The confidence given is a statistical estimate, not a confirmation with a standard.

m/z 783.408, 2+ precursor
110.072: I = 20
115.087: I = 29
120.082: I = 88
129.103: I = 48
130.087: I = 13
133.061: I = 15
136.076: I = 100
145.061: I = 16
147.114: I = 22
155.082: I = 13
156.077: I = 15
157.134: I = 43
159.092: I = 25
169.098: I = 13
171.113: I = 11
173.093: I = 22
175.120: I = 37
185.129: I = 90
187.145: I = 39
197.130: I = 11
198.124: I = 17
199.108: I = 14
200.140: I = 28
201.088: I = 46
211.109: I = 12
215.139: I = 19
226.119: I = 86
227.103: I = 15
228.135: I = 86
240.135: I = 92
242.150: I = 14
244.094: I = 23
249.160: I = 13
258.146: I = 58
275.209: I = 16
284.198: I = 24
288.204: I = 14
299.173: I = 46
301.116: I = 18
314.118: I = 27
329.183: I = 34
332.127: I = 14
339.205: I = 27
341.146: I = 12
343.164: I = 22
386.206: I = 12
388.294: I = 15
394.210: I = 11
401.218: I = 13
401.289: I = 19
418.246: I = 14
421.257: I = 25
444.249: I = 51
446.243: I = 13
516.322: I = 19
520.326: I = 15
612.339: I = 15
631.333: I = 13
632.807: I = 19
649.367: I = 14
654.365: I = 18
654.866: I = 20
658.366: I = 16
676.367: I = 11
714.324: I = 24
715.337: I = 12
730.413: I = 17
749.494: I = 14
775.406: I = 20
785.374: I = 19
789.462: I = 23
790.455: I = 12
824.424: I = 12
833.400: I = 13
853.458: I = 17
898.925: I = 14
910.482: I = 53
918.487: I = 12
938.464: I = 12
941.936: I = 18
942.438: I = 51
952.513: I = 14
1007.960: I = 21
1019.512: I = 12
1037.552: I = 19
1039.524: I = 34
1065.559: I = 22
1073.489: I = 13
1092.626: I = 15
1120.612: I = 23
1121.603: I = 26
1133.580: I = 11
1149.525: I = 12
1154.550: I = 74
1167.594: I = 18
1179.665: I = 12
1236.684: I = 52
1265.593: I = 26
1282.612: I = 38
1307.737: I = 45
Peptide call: ALVQDEGGFEVFVR - confident, 99%
Chemical formula: C71H108N18O22; Calculated mass: 1564.7886 Da; Explained intensity: 25%; Bond coverage: 10 of 13; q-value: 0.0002; Source protein: UspA domain-containing protein (NEMVEDRAFT_v1g197410, A7RI05); Location: 90-103; Protein's organism: Nematostella vectensis
Peak labels:
  175.12 y1+
  421.26 y3+
  520.33 y4+
  649.37 y5+
  853.46 y7+
  910.48 y8+
  1039.52 y9+
  1154.55 y10+
  1282.61 y11+
  185.13 b2+
  284.20 b3+
  1265.59 y11-NH3+
  632.81 y11-H2O++
  157.13 a2+
  244.09 int EGG
  343.16 int VQD
  120.08 immonium F

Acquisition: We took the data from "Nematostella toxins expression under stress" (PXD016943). Taxonomy: Nematostella vectensis. Sample conditions: material: whole polyps (3 females pooled); strain: North Carolina population; treatment: control (20 °C, normal conditions). The sample was digested using trypsin. The fragmentation method was HCD, and the measurements were made on Q Exactive.